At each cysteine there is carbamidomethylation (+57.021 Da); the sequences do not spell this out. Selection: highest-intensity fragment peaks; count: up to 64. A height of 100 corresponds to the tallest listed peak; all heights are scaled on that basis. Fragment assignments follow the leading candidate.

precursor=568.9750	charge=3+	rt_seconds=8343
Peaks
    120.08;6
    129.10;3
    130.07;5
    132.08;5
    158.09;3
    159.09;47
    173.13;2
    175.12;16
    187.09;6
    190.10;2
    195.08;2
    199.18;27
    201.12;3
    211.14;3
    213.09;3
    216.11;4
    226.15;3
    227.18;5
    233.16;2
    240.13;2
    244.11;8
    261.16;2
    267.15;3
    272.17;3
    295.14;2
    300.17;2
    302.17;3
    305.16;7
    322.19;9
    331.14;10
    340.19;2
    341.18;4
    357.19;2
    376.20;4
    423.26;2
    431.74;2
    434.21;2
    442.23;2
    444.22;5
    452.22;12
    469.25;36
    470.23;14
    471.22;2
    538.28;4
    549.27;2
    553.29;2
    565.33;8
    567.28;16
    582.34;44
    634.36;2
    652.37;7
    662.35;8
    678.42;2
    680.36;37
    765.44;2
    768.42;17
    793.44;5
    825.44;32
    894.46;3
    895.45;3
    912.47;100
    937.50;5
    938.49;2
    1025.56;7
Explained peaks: 175.12 (y1) | 322.19 (y2) | 469.25 (y3) | 582.34 (y4) | 768.42 (y5) | 825.44 (y6) | 912.47 (y7) | 1025.56 (y8) | 213.09 (b2) | 341.18 (b3) | 470.23 (b4) | 567.28 (b5) | 680.36 (b6) | 793.44 (b7) | 937.50 (b9) | 158.09 (y1-NH3) | 305.16 (y2-NH3) | 376.20 (y5-NH3(2+)) | 894.46 (y7-H2O) | 895.45 (y7-NH3) | 195.08 (b2-H2O) | 452.22 (b4-H2O) | 549.27 (b5-H2O) | 662.35 (b6-H2O) | 431.74 (b8-H2O(2+)) | 442.23 (a4) | 652.37 (a6) | 765.44 (a7) | 173.13 (int IS-CO) | 199.18 (int LI-CO) | 201.12 (int IS) | 211.14 (int PL) | 216.11 (int GW-CO) | 226.15 (int PK) | 227.18 (int LI) | 233.16 (int LF-CO) | 244.11 (int GW) | 261.16 (int LF) | 267.15 (int FF-CO) | 272.17 (int WL-CO) | 295.14 (int FF) | 300.17 (int WL) | 331.14 (int SGW) | 340.19 (int EPL) | 357.19 (int GWL) | 444.22 (int ISGW) | 565.33 (int PKEPL) | 678.42 (int PKEPLI) | 120.08 (imm F) | 159.09 (imm W)
Peptide candidates:
* [+27.9949]-SPKEPLISGWLFFR, high, 85%
PTMs: formylation on the N-terminus | Elemental formula: C83H121N19O20 | Monoisotopic mass: 1703.9035 Da | Mass error: -0.2 ppm | Bonds covered: 12 of 13 | Protein's organism: Mus musculus | Precursor neutral mass: 1703.903 Da

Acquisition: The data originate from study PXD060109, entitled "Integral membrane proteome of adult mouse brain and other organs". The sample originates from Mus musculus. Conditions of this sample: genotype: wild type; material: skeletal muscle; extract: integral membrane fraction (carbonate-extracted); time: adult. Proteolysis was carried out with trypsin.